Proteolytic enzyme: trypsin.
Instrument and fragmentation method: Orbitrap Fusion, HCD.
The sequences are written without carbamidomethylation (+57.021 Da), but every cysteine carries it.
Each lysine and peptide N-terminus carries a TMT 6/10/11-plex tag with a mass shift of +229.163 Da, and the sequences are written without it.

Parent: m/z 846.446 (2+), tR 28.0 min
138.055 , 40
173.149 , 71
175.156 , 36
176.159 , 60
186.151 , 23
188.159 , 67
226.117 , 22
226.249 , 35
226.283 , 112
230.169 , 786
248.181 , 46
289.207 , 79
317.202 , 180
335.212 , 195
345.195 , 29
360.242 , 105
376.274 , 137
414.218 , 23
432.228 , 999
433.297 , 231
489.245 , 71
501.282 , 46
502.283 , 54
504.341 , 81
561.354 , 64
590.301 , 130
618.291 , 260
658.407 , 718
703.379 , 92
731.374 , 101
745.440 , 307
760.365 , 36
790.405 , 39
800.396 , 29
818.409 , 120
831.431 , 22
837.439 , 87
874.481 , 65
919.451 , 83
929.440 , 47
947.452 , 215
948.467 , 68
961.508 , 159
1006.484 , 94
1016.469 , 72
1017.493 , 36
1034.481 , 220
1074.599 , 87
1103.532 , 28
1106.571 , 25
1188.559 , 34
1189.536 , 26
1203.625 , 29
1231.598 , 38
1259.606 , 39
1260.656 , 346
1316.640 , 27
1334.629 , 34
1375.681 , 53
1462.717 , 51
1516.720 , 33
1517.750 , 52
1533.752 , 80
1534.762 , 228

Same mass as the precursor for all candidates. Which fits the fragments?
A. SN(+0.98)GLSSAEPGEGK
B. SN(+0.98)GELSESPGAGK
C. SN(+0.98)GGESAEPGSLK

Final answer: B, SN(+0.98)GELSESPGAGK. Per candidate, the matched b and y ions number 10 for A, 21 for B and 8 for C.

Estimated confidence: firm, 99%
Fragment annotation:
376.27 → y1
433.30 → y2
561.35 → y4
658.41 → y5
745.44 → y6
874.48 → y7
961.51 → y8
1074.60 → y9
1203.63 → y10
1260.66 → y11
1375.68 → y12
317.20 → b1
432.23 → b2
489.25 → b3
618.29 → b4
731.37 → b5
818.41 → b6
947.45 → b7
1034.48 → b8
1188.56 → b10
1259.61 → b11
414.22 → b2-H2O
800.40 → b6-H2O
929.44 → b7-H2O
1016.47 → b8-H2O
289.21 → a1
590.30 → a4
703.38 → a5
919.45 → a7
1006.48 → a8
1231.60 → a11
837.44 → p-H2O²⁺
226.12 → int(PGA)
230.17 → intact tag